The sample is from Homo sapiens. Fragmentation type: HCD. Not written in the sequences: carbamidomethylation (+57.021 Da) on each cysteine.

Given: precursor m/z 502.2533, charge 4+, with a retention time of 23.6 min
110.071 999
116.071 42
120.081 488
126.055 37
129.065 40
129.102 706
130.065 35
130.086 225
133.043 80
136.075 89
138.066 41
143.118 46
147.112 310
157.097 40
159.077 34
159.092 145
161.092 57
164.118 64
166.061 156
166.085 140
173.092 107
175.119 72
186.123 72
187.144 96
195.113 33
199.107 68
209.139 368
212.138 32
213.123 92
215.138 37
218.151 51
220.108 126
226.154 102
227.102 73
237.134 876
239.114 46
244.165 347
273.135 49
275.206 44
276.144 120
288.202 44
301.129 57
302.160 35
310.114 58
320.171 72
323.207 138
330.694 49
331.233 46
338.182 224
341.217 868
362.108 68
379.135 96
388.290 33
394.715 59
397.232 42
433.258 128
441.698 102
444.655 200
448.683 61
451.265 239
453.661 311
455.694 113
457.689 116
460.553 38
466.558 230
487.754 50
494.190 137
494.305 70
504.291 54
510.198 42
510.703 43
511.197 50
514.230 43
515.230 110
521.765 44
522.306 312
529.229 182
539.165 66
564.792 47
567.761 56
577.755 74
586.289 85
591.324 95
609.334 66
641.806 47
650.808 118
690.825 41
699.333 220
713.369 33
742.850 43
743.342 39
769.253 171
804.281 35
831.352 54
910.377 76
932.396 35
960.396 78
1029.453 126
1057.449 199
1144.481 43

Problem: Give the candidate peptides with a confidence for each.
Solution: HVTLASPEETRCHFPPK, probability 0.99

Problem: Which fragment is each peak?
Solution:
110.071 immonium H
237.134 b2
341.217 y3
129.102 y1-18
120.081 immonium F
209.139 a2
244.165 y2
522.306 b5
147.112 y1
451.265 b4
466.558 y11^3+
130.086 y1-17
338.182 b3
699.333 y11^2+
323.207 y3-18
433.258 b4-18
650.808 y10^2+
226.154 y2-18
187.144 int(TL-28)
591.324 b6-18
586.289 y9^2+
133.043 immonium C(cam)
227.102 int(PE)
320.171 b3-18
494.305 a5
199.107 int(PE-28)
609.334 b6
504.291 b5-18
641.806 y10-18^2+
521.765 y8^2+
742.850 y12^2+
690.825 y11-17^2+
215.138 int(TL)
159.077 int(AS)
195.113 int(PP)

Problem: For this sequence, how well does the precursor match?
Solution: theoretical_mz=502.2533; error=+0.1 ppm.

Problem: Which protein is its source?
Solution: Vasorin (VASN, Q6EMK4), residues 317 to 333.

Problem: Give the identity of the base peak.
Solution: What appears at m/z 110.071 is immonium H, namely the immonium ion of histidine.